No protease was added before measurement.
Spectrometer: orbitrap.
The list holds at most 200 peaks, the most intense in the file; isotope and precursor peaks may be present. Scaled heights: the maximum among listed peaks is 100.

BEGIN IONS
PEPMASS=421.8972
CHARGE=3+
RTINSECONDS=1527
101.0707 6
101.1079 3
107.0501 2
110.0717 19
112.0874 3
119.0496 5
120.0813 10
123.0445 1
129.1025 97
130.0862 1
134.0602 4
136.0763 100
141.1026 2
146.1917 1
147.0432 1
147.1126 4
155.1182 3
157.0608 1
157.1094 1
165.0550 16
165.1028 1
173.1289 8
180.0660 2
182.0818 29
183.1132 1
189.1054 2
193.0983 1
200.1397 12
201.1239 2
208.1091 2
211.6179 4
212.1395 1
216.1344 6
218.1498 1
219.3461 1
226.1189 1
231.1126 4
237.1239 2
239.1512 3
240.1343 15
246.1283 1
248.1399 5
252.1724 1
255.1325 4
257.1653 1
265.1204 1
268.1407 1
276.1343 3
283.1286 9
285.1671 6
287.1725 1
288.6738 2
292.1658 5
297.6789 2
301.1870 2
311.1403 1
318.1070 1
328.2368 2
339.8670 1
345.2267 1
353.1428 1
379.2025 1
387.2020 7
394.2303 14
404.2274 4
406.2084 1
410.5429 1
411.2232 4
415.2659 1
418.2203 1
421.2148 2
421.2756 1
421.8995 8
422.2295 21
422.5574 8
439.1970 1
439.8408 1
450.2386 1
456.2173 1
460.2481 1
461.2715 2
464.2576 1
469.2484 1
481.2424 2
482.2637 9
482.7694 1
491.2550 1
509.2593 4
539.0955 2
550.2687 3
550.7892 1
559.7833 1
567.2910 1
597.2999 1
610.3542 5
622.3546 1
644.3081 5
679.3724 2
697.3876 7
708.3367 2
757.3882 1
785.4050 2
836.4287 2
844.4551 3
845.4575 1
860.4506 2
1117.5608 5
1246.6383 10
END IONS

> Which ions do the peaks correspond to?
{"182.0818": "y1", "283.1286": "y2", "411.2232": "y3", "482.2637": "y4", "610.3542": "y5", "697.3876": "y6", "860.4506": "y7", "404.2274": "b3", "567.2910": "b4", "265.1204": "y2-18", "679.3724": "y6-18", "1117.5608": "y9-18", "559.7833": "y9-17^2", "239.1512": "b2-18", "240.1343": "b2-17", "387.2020": "b3-17", "550.2687": "b4-17", "836.4287": "b7-17", "418.2203": "b7-18^2", "101.1079": "a1", "200.1397": "int. KA", "216.1344": "int. SK", "248.1399": "int. QF-28", "276.1343": "int. QF", "287.1725": "int. SKA", "301.1870": "int. AKT", "311.1403": "int. FY", "328.2368": "int. KAK", "415.2659": "int. SKAK", "439.1970": "int. QFY", "101.0707": "Imm-Q", "120.0813": "Imm-F", "136.0763": "Imm-Y"}

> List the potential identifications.
KQFYSKAKTY (prob. 0.99)
Likely interfering peptide: RQHSIYKNGY (3+, m/z 422.55): b2 285.1671, y3 353.1428, y4 481.2424, b4 509.2593, y5 644.3081, y6 757.3882, b6 785.4050